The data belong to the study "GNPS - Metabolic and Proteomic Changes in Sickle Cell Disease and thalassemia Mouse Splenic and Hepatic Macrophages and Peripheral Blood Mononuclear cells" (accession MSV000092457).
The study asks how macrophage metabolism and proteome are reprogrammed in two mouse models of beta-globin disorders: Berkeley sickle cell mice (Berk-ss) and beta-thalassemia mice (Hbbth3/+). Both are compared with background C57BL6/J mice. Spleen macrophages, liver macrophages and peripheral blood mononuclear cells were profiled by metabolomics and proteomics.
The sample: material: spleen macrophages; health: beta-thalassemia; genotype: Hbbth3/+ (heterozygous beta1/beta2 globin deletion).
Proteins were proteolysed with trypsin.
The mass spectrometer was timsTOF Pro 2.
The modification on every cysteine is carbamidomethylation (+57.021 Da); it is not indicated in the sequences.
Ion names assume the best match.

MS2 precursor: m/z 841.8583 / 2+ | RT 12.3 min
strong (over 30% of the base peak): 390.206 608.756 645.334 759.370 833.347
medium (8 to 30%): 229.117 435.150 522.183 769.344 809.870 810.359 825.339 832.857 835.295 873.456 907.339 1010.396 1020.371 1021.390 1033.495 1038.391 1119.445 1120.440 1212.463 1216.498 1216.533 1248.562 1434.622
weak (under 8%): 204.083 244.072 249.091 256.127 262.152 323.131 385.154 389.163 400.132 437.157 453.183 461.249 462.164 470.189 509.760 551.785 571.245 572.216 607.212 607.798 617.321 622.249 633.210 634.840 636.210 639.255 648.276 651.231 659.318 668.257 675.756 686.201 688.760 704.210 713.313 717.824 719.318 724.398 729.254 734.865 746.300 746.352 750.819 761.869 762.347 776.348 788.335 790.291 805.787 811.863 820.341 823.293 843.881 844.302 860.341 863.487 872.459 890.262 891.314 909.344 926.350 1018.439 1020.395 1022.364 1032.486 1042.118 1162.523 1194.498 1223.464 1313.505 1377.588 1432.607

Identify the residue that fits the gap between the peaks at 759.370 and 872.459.
The gap is 113.089, which matches leucine or isoleucine (L/I), residue mass 113.084.

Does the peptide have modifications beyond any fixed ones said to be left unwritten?
Yes, this peptide carries oxidation on M1.

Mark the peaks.
b2 249.091
PSA internal 256.127
y2 262.152
y3 390.206
b4 435.150
y4 461.249
b5 522.183
b6-H2O 633.210
y6 645.334
b6 651.231
y13++ 717.824
y7 759.370
precursor-H2O++ 832.857
precursor-NH3++ 833.347
b8-CH4SO 860.341
y8 872.459
a9 1010.396
b9-H2O 1020.371
y9 1032.486
b9 1038.391
y11 1248.562
y12 1377.588
y13 1434.622

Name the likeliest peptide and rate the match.
1. M(ox)TGESECLNPSAQSR	very strong

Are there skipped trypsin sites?
No missed cleavages.

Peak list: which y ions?
y2, y3, y4, y6, y7, y8, y9, y11, y12 and y13.

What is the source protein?
STE20-like serine/threonine-protein kinase (Slk, O54988), residues 1204 to 1218.

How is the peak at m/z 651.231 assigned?
Assignment for m/z 651.231: b6, i.e. the first 6 residues (MTGESE), charge 1+.